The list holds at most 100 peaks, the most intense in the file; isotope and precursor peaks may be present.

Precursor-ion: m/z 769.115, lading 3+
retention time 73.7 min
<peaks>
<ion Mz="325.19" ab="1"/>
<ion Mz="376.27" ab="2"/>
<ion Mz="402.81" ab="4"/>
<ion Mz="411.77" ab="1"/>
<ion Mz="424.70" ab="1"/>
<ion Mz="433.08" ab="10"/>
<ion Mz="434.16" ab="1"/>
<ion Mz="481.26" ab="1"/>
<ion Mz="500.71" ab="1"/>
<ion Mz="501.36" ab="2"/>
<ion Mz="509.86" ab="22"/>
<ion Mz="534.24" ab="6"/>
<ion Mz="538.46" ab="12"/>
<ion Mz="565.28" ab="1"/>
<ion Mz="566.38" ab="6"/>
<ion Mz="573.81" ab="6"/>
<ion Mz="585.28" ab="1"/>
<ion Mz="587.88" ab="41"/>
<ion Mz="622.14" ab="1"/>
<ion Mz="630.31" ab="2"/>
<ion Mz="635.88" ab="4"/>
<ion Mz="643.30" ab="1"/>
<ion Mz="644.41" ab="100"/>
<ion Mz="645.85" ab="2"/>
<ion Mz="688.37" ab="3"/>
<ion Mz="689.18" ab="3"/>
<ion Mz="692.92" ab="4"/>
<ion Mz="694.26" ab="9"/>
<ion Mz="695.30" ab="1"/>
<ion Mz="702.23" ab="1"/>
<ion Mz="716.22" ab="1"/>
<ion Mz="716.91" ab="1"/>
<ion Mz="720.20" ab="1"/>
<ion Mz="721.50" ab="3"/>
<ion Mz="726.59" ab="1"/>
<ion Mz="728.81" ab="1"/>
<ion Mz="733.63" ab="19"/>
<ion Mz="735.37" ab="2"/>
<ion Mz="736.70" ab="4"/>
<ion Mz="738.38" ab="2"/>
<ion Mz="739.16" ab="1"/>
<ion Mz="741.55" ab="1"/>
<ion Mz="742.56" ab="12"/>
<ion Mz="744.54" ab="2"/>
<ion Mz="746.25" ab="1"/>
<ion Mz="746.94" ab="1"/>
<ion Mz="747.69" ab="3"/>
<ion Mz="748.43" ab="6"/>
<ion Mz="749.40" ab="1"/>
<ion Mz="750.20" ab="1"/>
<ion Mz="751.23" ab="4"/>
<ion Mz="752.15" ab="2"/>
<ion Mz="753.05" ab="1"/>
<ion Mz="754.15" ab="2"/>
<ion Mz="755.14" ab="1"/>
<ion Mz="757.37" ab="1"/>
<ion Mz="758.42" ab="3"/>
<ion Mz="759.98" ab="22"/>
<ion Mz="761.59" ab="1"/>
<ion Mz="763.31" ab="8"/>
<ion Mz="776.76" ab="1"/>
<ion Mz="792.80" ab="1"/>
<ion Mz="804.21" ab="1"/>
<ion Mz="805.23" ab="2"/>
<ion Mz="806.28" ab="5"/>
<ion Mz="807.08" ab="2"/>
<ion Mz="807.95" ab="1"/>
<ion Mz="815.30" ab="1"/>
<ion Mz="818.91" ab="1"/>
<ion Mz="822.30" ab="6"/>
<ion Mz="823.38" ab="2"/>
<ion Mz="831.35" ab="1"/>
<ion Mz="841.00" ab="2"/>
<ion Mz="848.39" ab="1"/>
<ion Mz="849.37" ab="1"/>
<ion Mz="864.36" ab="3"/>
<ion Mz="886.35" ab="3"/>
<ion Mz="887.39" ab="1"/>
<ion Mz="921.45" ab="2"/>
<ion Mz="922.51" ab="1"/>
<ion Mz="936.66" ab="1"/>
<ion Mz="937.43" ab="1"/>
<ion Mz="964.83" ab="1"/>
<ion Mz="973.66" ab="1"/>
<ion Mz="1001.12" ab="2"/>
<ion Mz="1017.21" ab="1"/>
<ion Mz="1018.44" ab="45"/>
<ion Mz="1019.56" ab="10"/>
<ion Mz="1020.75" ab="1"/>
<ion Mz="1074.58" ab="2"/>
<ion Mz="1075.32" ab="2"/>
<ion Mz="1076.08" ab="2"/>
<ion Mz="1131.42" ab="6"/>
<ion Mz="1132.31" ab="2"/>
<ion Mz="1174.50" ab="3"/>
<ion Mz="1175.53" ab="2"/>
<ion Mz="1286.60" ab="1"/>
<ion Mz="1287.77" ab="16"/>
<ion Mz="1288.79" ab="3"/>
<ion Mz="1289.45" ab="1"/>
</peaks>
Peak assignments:
b7^2: 644.41
y7: 1018.44
b6^2: 587.88
y7^2: 509.86
b9-H2O^2: 733.63
b7: 1287.77
b9^2: 742.56
b5^2: 538.46
y7 iso1: 1019.56
y2: 433.08
y4: 694.26
p-H2O^3: 763.31
y3: 534.24
y8: 1131.42
y8^2: 566.38
y5: 822.30
b8^2: 692.92
b11^2: 886.35
b6: 1174.50
b7 iso1: 1288.79
b3: 864.36
y11^2: 721.50
y6: 921.45
y8 iso1: 1132.31
b6 iso1: 1175.53
y5 iso1: 823.38
y4 iso1: 695.30
y2 iso1: 434.16
y6 iso1: 922.51
Putative peptide: (tmt)-K(tmt)YNPNVLPVQC(cam)TGK(tmt), probability 99%
Mods: a TMT 6/10/11-plex tag on the N-terminus, a TMT 6/10/11-plex tag on K1, carbamidomethylation on C11 and a TMT 6/10/11-plex tag on K14; Chemical formula: C95[13C]12H176N23[15N]3O27S; Protein's organism: Mus musculus; Cleavage: one end was not made by the enzyme; Stretches of unproven order: K1-N3, P4-N5, G13-K14

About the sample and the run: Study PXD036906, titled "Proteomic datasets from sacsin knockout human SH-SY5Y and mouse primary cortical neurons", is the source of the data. organism=Mus musculus. Proteolysis: trypsin. The data were collected using CID fragmentation. Expect fragment mass errors of up to 0.5 m/z.